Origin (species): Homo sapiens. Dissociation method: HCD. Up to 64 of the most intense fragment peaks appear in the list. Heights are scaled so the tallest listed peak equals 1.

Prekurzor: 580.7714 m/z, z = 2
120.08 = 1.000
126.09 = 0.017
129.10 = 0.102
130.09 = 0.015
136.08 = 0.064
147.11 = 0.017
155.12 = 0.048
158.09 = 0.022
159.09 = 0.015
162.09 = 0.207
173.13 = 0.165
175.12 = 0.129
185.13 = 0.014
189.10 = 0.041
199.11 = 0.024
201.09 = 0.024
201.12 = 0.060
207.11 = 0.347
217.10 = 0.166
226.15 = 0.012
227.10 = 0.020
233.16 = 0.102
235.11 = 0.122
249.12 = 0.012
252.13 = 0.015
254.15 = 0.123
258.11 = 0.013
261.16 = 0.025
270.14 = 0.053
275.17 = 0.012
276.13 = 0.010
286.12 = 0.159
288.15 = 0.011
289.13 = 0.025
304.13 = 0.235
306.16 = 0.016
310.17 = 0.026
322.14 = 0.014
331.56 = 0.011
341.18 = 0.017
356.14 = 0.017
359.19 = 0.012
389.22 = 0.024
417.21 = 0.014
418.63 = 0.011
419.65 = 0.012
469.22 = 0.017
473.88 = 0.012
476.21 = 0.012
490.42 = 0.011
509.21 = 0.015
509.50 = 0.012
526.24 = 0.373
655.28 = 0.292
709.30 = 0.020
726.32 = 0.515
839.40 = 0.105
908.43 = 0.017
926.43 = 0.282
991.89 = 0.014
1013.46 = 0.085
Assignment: FSSLAEGYMR
Est. probability: 99%
Elemental formula: C51H77N13O16S; Theoretical neutral mass: 1159.5332 Da; Explained intensity: 78%; Protein match: Protein FAM221A (FAM221A, A4D161); Location: 197-206; Species: Homo sapiens
Fragment matches:
120.08 = 1.000 = immonium F
126.09 = 0.017 = ?
129.10 = 0.102 = ?
130.09 = 0.015 = ?
136.08 = 0.064 = immonium Y
147.11 = 0.017 = ?
155.12 = 0.048 = ?
158.09 = 0.022 = y1-NH3
159.09 = 0.015 = ?
162.09 = 0.207 = ?
173.13 = 0.165 = internal-SL-CO
175.12 = 0.129 = y1
185.13 = 0.014 = internal-LA
189.10 = 0.041 = ?
199.11 = 0.024 = ?
201.09 = 0.024 = internal-AE
201.12 = 0.060 = internal-SL
207.11 = 0.347 = a2
217.10 = 0.166 = b2-H2O
226.15 = 0.012 = ?
227.10 = 0.020 = ?
233.16 = 0.102 = ?
235.11 = 0.122 = b2
249.12 = 0.012 = ?
252.13 = 0.015 = ?
254.15 = 0.123 = ?
258.11 = 0.013 = internal-AEG
261.16 = 0.025 = ?
270.14 = 0.053 = internal-SSL-H2O
275.17 = 0.012 = ?
276.13 = 0.010 = ?
286.12 = 0.159 = ?
288.15 = 0.011 = internal-SSL
289.13 = 0.025 = y2-NH3
304.13 = 0.235 = b3-H2O
306.16 = 0.016 = y2
310.17 = 0.026 = ?
322.14 = 0.014 = b3
331.56 = 0.011 = ?
341.18 = 0.017 = ?
356.14 = 0.017 = ?
359.19 = 0.012 = internal-SSLA
389.22 = 0.024 = ?
417.21 = 0.014 = b4-H2O
418.63 = 0.011 = ?
419.65 = 0.012 = ?
469.22 = 0.017 = y3
473.88 = 0.012 = ?
476.21 = 0.012 = ?
490.42 = 0.011 = ?
509.21 = 0.015 = y4-NH3
509.50 = 0.012 = ?
526.24 = 0.373 = y4
655.28 = 0.292 = y5
709.30 = 0.020 = ?
726.32 = 0.515 = y6
839.40 = 0.105 = y7
908.43 = 0.017 = y8-H2O
926.43 = 0.282 = y8
991.89 = 0.014 = ?
1013.46 = 0.085 = y9